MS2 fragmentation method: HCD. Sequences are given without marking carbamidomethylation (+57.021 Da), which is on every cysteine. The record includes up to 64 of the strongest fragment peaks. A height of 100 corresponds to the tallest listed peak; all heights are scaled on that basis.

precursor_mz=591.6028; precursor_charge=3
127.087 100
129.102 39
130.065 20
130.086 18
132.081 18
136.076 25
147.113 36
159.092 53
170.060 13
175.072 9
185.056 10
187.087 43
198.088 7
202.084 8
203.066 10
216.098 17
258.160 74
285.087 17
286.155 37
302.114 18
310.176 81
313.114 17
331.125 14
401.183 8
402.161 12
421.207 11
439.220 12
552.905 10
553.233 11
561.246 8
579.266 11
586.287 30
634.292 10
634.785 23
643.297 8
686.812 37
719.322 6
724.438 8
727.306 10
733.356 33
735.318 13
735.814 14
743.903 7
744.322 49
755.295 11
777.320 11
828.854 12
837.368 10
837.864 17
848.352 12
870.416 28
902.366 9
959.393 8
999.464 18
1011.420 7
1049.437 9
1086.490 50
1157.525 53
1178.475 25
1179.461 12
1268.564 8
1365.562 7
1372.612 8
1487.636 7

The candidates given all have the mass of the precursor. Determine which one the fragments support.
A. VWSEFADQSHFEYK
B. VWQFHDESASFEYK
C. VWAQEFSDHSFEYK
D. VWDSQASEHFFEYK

D, peptide VWDSQASEHFFEYK.

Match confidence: almost certain, 99%
Identified fragments: y1-H2O (129.102), y1-NH3 (130.086), Imm-Y (136.076), y1 (147.113), Imm-W (159.092), int(DS-CO) (175.072), int(DS-H2O) (185.056), int(SQ-H2O) (198.088), int(DS) (203.066), int(SQ) (216.098), a2 (258.160), b2 (286.155), int(WD) (302.114), y2 (310.176), int(DSQ-H2O) (313.114), int(DSQ) (331.125), b3 (401.183), int(DSQA) (402.161), y3-H2O (421.207), y3 (439.220), int(EHFF) (561.246), y9++ (579.266), y4 (586.287), y10-H2O++ (634.292), y10-NH3++ (634.785), y10++ (643.297), y11++ (686.812), y5 (733.356), y12-H2O++ (735.318), y12-NH3++ (735.814), y12++ (744.322), y13-NH3++ (828.854), y13++ (837.368), y13++ 13C (837.864), y6 (870.416), y7 (999.464), y8 (1086.490), y9 (1157.525), y10-NH3 (1268.564), y11 (1372.612), y12 (1487.636)